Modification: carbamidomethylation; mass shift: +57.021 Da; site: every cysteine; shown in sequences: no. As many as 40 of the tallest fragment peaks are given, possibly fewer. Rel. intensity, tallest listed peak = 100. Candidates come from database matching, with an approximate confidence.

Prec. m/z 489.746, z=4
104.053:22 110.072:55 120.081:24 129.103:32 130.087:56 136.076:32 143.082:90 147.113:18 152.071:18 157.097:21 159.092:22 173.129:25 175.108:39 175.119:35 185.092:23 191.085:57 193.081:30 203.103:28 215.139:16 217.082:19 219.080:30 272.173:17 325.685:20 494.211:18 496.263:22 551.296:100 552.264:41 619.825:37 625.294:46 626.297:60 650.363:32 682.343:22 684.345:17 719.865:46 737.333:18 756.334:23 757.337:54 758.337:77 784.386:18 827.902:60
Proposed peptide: TTVSEAEHPLLCEGTRR
Probability: 0.99
Mods: only the fixed ones | Chemical formula: C80H134N26O29S | Monoisotopic mass: 1954.9531 Da | Matched intensity: 32% | Bonds covered: 8 of 16 | From protein: Zinc finger SWIM domain-containing protein 8 (ZSWIM8, A7E2V4) | Species: Homo sapiens | Stretches of unproven order: P9-R16
Explained peaks: 175.119 -> y1, 551.296 -> y9^2, 619.825 -> y10^2, 684.345 -> y11^2, 719.865 -> y12^2, 784.386 -> y13^2, 827.902 -> y14^2, 203.103 -> b2, 185.092 -> b2-H2O, 175.108 -> a2, 110.072 -> immonium H

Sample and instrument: Biological source: Homo sapiens. Experimental condition: material: bladder tissue; method: LC-MS/MS, Q Exactive HF. The protease here was trypsin. The technique used to fragment the peptides was HCD.